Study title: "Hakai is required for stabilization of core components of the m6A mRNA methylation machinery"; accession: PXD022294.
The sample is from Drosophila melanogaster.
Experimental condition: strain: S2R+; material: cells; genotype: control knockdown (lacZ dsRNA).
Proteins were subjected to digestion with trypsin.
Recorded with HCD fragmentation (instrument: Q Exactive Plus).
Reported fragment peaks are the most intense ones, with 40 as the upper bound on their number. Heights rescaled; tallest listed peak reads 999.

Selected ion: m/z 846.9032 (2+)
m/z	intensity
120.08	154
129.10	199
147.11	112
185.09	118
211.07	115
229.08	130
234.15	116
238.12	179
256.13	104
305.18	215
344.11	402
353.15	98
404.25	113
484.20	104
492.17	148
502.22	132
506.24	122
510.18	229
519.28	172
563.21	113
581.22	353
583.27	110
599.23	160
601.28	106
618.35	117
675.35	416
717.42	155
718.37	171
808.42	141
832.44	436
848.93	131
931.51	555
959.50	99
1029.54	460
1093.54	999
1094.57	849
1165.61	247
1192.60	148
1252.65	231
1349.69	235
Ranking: {"(+42.01)-ADDPSAYVDVVDVASK": "very likely"}
Modifications: acetylation on the N-terminus
Elemental formula: C73H113N17O29
Calculated mass: 1691.7890 Da
Precursor mass error: +1.7 ppm
Bonds covered: 14 of 15
Protein: Clathrin heavy chain (Chc, P29742)
Position in protein: 1132-1147
Peak annotations:
120.08	154	?
129.10	199	y1-H2O
147.11	112	y1
185.09	118	int(PS)
211.07	115	b2-H2O
229.08	130	b2
234.15	116	y2
238.12	179	int(PSA-H2O)
256.13	104	int(PSA)
305.18	215	y3
344.11	402	b3
353.15	98	?
404.25	113	y4
484.20	104	?
492.17	148	?
502.22	132	?
506.24	122	?
510.18	229	b5-H2O
519.28	172	y5
563.21	113	?
581.22	353	b6-H2O
583.27	110	?
599.23	160	b6
601.28	106	?
618.35	117	y6
675.35	416	y13++
717.42	155	y7
718.37	171	?
808.42	141	?
832.44	436	y8
848.93	131	?
931.51	555	y9
959.50	99	?
1029.54	460	?
1093.54	999	?
1094.57	849	y10
1165.61	247	y11
1192.60	148	?
1252.65	231	y12
1349.69	235	y13